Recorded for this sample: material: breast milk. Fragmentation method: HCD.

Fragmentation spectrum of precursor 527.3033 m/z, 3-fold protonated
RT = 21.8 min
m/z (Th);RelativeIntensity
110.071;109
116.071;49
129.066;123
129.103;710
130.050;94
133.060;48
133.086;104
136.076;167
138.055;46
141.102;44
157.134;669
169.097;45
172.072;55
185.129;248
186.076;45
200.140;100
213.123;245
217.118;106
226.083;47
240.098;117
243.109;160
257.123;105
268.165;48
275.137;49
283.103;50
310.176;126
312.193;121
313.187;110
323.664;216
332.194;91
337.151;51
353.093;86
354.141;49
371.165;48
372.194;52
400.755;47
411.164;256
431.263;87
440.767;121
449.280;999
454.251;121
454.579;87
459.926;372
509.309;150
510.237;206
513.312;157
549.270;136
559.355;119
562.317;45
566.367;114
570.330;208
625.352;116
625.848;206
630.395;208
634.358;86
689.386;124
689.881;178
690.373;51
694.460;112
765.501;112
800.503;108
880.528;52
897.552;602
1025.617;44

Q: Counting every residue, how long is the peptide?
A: It has 16 residues.

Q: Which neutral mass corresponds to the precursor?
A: M = (m/z − 1.00728) × 3 = 1578.888 Da.

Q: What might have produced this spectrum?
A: ALQQNGAPGIAKVKAN [near certain]

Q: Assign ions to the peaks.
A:
int. GA: 129.066
y1: 133.060
int. AP-CO: 141.102
a2: 157.134
int. AP: 169.097
int. NG: 172.072
b2: 185.129
int. AK: 200.140
int. QN: 243.109
int. QQ: 257.123
int. PGI: 268.165
b3: 313.187
y3: 332.194
int. QQN: 371.165
y8²⁺: 400.755
y4: 431.263
y9-NH3²⁺: 440.767
y9²⁺: 449.280
y11²⁺: 513.312
y5: 559.355
int. PGIAKV: 566.367
y12²⁺: 570.330
y13-NH3²⁺: 625.848
y6: 630.395
y13²⁺: 634.358
y14-NH3²⁺: 689.881
y8: 800.503
y9-NH3: 880.528
y9: 897.552
y11: 1025.617

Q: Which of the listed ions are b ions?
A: b2 and b3.

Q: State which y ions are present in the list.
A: y1, y3, y4, y5, y6, y8, y9, y11, y12 and y13.